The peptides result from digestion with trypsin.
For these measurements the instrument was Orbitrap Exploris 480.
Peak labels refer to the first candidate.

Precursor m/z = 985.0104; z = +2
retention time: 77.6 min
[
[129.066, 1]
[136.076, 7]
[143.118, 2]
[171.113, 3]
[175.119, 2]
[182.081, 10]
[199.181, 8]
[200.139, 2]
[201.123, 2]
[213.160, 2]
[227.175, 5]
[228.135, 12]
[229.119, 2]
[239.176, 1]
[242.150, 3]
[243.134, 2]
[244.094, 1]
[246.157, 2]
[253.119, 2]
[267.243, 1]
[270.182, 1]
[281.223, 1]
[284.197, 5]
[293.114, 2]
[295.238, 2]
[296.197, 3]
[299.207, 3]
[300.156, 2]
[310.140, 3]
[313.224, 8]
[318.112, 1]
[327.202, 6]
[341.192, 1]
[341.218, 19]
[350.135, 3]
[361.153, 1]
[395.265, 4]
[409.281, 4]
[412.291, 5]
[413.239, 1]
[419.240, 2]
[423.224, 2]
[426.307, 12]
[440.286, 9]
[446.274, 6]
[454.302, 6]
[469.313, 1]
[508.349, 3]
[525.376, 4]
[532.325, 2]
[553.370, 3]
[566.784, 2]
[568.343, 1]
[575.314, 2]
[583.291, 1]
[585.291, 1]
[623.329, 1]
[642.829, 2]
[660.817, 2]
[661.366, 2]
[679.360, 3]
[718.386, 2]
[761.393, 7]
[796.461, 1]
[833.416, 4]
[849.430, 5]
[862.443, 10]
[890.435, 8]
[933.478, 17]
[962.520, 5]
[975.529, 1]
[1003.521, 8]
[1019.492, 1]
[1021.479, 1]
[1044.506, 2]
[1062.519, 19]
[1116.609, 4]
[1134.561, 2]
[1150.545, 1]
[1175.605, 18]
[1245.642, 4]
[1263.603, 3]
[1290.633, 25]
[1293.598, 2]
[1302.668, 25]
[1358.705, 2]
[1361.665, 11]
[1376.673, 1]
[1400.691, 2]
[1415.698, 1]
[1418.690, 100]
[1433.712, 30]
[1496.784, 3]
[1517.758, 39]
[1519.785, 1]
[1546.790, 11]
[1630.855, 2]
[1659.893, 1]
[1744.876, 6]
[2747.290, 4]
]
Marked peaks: 136.076 (Y immonium), 143.118 (a2), 171.113 (b2), 182.081 (y1), 242.150 (internal IGA), 253.119 (y2), 284.197 (b3), 300.156 (internal LEG), 310.140 (y3), 318.112 (internal EGM), 413.239 (b4), 419.240 (internal PHAI), 423.224 (y4), 532.325 (internal PHAII), 585.291 (b6), 623.329 (b12++), 642.829 (b13-H2O++), 661.366 (internal PHAIIE), 862.443 (a9), 890.435 (b9), 975.529 (a10), 1003.521 (b10), 1116.609 (b11), 1245.642 (b12), 1302.668 (b13), 1415.698 (b14-H2O), 1433.712 (b14), 1546.790 (b15)
Call: GLLEGDPHAIIEGMLIGAY
Assignment confidence: 0.99
PTMs: none
Formula: C89H141N21O27S
Cleavages seen: 14 of 18
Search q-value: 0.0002
Observed mass: 1968.006 Da